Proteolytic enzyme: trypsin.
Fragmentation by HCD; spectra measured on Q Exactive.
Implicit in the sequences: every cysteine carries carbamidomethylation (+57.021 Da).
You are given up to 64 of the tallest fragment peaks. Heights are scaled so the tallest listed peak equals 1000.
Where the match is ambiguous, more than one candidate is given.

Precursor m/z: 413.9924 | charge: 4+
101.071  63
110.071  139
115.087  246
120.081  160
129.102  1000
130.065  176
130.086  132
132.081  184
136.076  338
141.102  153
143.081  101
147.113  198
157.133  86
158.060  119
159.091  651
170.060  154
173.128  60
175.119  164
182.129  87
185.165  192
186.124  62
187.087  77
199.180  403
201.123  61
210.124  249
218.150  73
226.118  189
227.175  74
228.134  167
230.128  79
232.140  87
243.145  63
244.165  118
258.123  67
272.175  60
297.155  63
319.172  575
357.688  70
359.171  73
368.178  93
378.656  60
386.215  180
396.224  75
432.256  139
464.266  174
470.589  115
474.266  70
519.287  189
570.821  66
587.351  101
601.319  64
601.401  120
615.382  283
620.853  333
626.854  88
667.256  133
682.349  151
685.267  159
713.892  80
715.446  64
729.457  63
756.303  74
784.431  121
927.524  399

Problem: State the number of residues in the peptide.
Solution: It contains 14 residues.

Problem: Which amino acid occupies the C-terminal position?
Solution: Residue: lysine (K).

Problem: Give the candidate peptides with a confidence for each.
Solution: LLWANKPDKLQQAK, probability 0.99

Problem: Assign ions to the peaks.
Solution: 101.071 -> Imm-Q | 129.102 -> y1-H2O | 130.086 -> y1-NH3 | 147.113 -> y1 | 159.091 -> Imm-W | 199.180 -> a2 | 201.123 -> y2-NH3 | 218.150 -> y2 | 227.175 -> b2 | 464.266 -> y8 2+ | 474.266 -> y4 | 587.351 -> y5 | 620.853 -> y11 2+ | 713.892 -> y12 2+ | 715.446 -> y6 | 927.524 -> y8

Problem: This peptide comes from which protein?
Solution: Sorting nexin-1 (SNX1, Q13596), residues 437 to 450.

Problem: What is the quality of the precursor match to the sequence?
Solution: That is an error of -0.3 ppm, since the calculated m/z is 413.9925.